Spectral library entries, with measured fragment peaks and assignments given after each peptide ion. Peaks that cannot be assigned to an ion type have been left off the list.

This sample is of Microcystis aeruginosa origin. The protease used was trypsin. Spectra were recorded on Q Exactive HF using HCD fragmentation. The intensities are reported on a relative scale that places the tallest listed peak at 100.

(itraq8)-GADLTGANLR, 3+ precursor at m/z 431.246
112.087	11	imm(R-NH3)
158.093	26	y1-NH3
175.119	90	y1
271.176	14	y2-NH3
288.203	13	y2
362.230	100	b1
385.219	10	y3-NH3
402.246	25	y3
405.273	27	a2
433.268	36	b2
473.283	26	y4
530.305	28	y5
548.295	58	b3
726.425	20	y7-H2O
Probability: 99%

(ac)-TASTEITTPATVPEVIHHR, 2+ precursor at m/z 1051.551
110.071	6	imm(H)
169.097	8	int(PA)
175.119	37	y1
197.092	53	b2-H2O
213.087	6	int(TE-H2O)
215.102	7	b2
227.102	4	int(PE)
231.097	6	int(TE)
284.123	20	b3-H2O
302.134	12	b3
312.177	16	y2
326.172	8	int(VPE)
344.181	5	int(TEI)
385.171	51	b4-H2O
432.213	8	y3-NH3
449.236	22	y3
514.214	56	b5-H2O
532.222	5	b5
562.325	13	y4
661.385	18	y5
870.459	14	y7-NH3
887.482	100	y7
986.564	10	y8
1087.595	16	y9
1088.596	17	y9 13C
1238.660	5	y11-NH3
1255.690	76	y11
1356.721	13	y12
1457.778	14	y13
Probability: 99%